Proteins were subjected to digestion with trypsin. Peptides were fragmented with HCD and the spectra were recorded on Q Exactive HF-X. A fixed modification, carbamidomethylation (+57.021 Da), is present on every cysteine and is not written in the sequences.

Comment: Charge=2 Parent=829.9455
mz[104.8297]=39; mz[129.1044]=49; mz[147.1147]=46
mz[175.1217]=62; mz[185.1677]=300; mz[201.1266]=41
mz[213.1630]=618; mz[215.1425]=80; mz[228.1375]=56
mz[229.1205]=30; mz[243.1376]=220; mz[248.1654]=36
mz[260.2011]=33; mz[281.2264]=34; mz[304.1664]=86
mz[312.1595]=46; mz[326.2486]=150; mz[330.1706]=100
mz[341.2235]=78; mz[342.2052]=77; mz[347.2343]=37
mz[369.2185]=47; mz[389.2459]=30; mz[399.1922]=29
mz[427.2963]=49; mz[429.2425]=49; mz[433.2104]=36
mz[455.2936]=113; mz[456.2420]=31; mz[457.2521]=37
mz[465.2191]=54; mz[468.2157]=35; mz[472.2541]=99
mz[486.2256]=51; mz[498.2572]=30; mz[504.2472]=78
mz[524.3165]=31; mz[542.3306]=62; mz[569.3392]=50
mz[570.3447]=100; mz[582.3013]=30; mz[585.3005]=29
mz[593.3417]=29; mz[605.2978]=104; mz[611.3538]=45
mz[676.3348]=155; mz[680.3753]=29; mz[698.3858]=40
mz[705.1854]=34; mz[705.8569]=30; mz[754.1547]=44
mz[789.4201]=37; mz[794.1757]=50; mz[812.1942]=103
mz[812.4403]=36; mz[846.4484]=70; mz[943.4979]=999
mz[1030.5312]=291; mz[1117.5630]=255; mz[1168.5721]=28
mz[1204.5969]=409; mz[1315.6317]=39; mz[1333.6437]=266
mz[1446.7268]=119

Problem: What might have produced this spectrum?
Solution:
  LVIESSSPGLATAEER (prob. 0.99)

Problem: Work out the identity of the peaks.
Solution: 943.4979 y9+, 213.1630 b2+, 1204.5969 y12+, 185.1677 a2+, 1030.5312 y10+, 1333.6437 y13+, 1117.5630 y11+, 243.1376 int IE, 676.3348 y6+, 326.2486 b3+, 1446.7268 y14+, 455.2936 b4+, 605.2978 y5+, 330.1706 int IES, 472.2541 y9++, 304.1664 y2+, 215.1425 int IE-CO, 504.2472 y4+, 342.2052 int VIE, 846.4484 y8+, 175.1217 y1+, 542.3306 b5+, 429.2425 int VIES, 427.2963 a4+, 312.1595 int IES-H2O, 611.3538 b6-H2O+, 698.3858 b7-H2O+, 1315.6317 y13-H2O+, 789.4201 y7+, 433.2104 y3+, 524.3165 b5-H2O+

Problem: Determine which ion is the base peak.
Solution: That peak, m/z 943.4979, is y9+: the last 9 residues (PGLATAEER), charge 1+.

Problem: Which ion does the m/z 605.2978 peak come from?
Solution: Ion y5+ is the peak at m/z 605.2978: the last 5 residues (TAEER), charge 1+.